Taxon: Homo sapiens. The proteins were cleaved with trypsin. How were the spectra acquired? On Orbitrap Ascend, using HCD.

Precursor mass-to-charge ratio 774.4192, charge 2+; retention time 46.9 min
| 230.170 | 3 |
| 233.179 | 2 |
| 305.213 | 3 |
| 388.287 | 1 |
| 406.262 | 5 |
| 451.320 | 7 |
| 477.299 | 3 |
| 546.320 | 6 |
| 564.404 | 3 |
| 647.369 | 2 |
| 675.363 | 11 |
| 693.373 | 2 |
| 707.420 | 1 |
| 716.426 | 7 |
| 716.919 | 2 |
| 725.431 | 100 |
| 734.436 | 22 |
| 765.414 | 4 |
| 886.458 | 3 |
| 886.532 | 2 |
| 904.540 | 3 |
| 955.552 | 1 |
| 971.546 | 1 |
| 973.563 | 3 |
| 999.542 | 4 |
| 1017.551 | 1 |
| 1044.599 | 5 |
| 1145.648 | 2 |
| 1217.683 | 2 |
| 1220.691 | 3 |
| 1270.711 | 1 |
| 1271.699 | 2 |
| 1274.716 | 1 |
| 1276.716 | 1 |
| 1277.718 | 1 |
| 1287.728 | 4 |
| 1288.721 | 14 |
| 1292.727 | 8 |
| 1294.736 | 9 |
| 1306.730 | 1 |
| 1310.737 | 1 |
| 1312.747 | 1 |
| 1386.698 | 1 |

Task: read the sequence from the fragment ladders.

Precursor (2+) at m/z 774.4192: neutral mass 1546.824 Da.

y series | from C-terminus | start H2O + H+ (19.018):
y1 451.320: +432.302 = K(+304.21)
y2 564.404: +113.084 = L/I
y? 904.540: +340.136 = a gap (residues unknown)
Step from the last y ion to MH+: 643.29 = a gap (residues unknown)

Series: b; read from: N-terminus; start: a proton (1.007):
b1 406.262: +405.255 = T with the terminal +304.21
b2 477.299: +71.037 = A

The complement of y 904.540 lies 167.00 from b 477.299: S(+79.97)

Result: (tmtpro)-TAS(ph)(340.136 Da)LK(tmtpro), incomplete where a mass is shown. L stands for leucine or isoleucine, which have the same mass.

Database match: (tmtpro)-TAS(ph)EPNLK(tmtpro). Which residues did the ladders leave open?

340.136 Da is EPN, whose residues add up to 340.138.
Its calculated mass is 1546.825 Da, and the precursor gives 1546.824.

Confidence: 0.99
Marked peaks:
y1 451.320
y2 564.404
y5 904.540
b1 406.262
b2 477.299
y5-H2O 886.532
y6-H3PO4 973.563
y7-H3PO4 1044.599
b3-H3PO4 546.320
b4-H3PO4 675.363
b6-H3PO4 886.458
b7-H3PO4 999.542
precursor-H3PO4²⁺ 725.431
precursor-H2O²⁺ 765.414
whole tag 305.213